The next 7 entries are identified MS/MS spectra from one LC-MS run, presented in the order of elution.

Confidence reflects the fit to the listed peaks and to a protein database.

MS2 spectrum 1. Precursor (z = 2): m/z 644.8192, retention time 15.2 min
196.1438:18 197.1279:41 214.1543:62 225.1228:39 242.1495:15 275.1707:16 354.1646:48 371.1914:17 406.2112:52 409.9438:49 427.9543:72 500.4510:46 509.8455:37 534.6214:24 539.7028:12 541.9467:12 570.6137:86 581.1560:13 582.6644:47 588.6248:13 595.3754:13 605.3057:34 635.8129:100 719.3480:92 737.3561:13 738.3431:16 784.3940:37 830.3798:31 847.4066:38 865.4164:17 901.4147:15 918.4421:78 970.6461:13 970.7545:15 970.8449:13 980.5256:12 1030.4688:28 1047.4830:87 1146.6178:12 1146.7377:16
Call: QLEAQNAQMQK (very strong)
Order not fixed by the main ion series: Q1-L2, A7-Q8, Q10-K11
Peak assignments: 214.1543 [a2], 225.1228 [b2-NH3], 242.1495 [b2], 275.1707 [y2], 354.1646 [b3-NH3], 371.1914 [b3], 406.2112 [y3], 605.3057 [y5], 635.8129 [prec-H2O^2+], 719.3480 [y6], 737.3561 [b7-H2O], 738.3431 [b7-NH3], 830.3798 [y7-NH3], 847.4066 [y7], 865.4164 [b8-H2O], 901.4147 [y8-NH3], 918.4421 [y8], 1030.4688 [y9-NH3], 1047.4830 [y9]

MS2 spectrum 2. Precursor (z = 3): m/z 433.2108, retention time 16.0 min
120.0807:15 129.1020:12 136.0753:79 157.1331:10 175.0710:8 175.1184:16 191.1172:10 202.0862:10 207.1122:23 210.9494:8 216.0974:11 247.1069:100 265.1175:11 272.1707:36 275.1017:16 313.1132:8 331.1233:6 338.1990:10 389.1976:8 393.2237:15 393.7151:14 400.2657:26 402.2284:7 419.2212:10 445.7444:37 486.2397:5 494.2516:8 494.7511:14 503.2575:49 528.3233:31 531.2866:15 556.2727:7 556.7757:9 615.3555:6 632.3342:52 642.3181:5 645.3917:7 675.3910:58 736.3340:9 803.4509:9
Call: EYDSQFQKPR (very strong)
Order not fixed by the main ion series: E1-Y2
Peak assignments: 120.0807 [immonium F], 136.0753 [immonium Y], 175.1184 [y1], 216.0974 [int(SQ)], 265.1175 [a2], 272.1707 [y2], 275.1017 [b2-H2O], 313.1132 [int(DSQ-H2O)], 331.1233 [int(DSQ)], 338.1990 [y5^2+], 393.7151 [y6-NH3^2+], 400.2657 [y3], 402.2284 [y6^2+], 445.7444 [y7^2+], 494.2516 [y8-H2O^2+], 503.2575 [y8^2+], 528.3233 [y4], 675.3910 [y5], 803.4509 [y6]

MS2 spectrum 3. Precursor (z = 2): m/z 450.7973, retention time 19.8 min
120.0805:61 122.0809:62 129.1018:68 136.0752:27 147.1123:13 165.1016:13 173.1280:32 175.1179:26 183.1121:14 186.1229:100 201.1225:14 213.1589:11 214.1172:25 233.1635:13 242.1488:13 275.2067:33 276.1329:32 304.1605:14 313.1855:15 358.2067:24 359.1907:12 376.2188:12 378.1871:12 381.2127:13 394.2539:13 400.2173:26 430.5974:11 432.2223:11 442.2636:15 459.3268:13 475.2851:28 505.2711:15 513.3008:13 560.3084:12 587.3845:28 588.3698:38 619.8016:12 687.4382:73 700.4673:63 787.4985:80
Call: LSLQAIKK (very strong)
Order not fixed by the main ion series: none
Peak assignments: 129.1018 [y1-H2O], 147.1123 [y1], 173.1280 [a2], 183.1121 [b2-H2O], 201.1225 [b2], 275.2067 [y2], 313.1855 [int(LQA)], 394.2539 [y7^2+], 400.2173 [int(SLQA)], 442.2636 [b4], 459.3268 [y4], 513.3008 [b5], 587.3845 [y5], 700.4673 [y6], 787.4985 [y7]

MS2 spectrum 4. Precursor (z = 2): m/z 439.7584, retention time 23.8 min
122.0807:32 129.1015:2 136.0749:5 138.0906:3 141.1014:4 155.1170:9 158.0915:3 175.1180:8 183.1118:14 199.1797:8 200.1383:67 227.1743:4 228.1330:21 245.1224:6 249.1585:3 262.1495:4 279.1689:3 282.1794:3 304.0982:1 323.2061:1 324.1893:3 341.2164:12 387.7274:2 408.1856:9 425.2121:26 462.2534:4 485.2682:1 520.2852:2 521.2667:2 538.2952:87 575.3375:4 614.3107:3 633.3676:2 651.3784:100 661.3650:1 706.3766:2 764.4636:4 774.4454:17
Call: NLIIYSR (very strong)
Order not fixed by the main ion series: none
Peak assignments: 136.0749 [immonium Y], 158.0915 [y1-NH3], 175.1180 [y1], 199.1797 [int(LI-CO)], 200.1383 [a2], 227.1743 [int(LI)], 228.1330 [b2], 245.1224 [y2-NH3], 262.1495 [y2], 323.2061 [b3-H2O], 324.1893 [b3-NH3], 341.2164 [b3], 408.1856 [y3-NH3], 425.2121 [y3], 520.2852 [y4-H2O], 521.2667 [y4-NH3], 538.2952 [y4], 633.3676 [y5-H2O], 651.3784 [y5], 764.4636 [y6]

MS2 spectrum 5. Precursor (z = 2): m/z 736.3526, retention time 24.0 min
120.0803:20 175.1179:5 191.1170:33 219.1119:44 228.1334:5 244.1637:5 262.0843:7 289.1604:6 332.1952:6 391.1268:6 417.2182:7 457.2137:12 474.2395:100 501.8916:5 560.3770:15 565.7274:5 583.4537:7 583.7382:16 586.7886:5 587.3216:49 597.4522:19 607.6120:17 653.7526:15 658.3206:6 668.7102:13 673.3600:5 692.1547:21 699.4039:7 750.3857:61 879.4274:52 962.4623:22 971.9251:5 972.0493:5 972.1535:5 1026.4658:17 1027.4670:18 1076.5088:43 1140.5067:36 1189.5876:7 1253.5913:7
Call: AFINM(+15.99)EYIGQNR (very strong)
Order not fixed by the main ion series: A1-F2
Peak assignments: 120.0803 [immonium F], 175.1179 [y1], 191.1170 [a2], 219.1119 [b2], 228.1334 [int(IN)], 262.0843 [int(NM(+15.99))], 289.1604 [y2], 332.1952 [b3], 391.1268 [int(NM(+15.99)E)], 417.2182 [y3], 457.2137 [y4-NH3], 474.2395 [y4], 587.3216 [y5], 658.3206 [b6-CH4SO], 750.3857 [y6], 879.4274 [y7], 962.4623 [y8-CH4SO], 1026.4658 [y8], 1027.4670 [y8 M+1], 1076.5088 [y9-CH4SO], 1140.5067 [y9], 1189.5876 [y10-CH4SO], 1253.5913 [y10]

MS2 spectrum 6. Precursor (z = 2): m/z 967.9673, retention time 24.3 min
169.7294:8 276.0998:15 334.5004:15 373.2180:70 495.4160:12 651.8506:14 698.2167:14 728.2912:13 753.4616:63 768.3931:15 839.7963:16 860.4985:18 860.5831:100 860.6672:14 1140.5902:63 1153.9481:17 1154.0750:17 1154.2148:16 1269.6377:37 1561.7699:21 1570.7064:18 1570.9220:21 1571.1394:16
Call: GSMVYQEGDSQPVALPTR (strong)
Order not fixed by the main ion series: G1-M3, V4-Q6, G8-Q11, P12-L15, P16-R18
Peak assignments: 276.0998 [b3], 373.2180 [y3], 753.4616 [y7], 1140.5902 [y11], 1269.6377 [y12]

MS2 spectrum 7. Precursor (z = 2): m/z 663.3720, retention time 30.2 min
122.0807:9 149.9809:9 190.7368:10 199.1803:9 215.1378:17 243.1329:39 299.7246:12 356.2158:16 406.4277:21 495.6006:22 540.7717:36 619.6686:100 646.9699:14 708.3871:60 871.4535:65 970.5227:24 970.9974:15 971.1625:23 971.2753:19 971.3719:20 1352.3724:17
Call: ELLVYPSTYLK (strong)
Order not fixed by the main ion series: E1-L2, P6-K11
Peak assignments: 215.1378 [a2], 243.1329 [b2], 356.2158 [b3], 708.3871 [y6], 871.4535 [y7], 970.5227 [y8]

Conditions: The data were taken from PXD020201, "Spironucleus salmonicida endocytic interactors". The biological source of the sample is Spironucleus salmonicida. Native anti-HA co-immunoprecipitation from wild-type and HA-CHC transgenic S. salmonicida trophozoites without cross-linking; SDS-PAGE, Instant blue staining, in-gel trypsin digestion; label-free LC-MS/MS on Orbitrap Fusion Lumos; Scaffold spectral-count filtering. Recorded for this sample: extract: native anti-HA co-immunoprecipitation eluate. The enzyme used for digestion was trypsin. Data were collected on Orbitrap Fusion Lumos.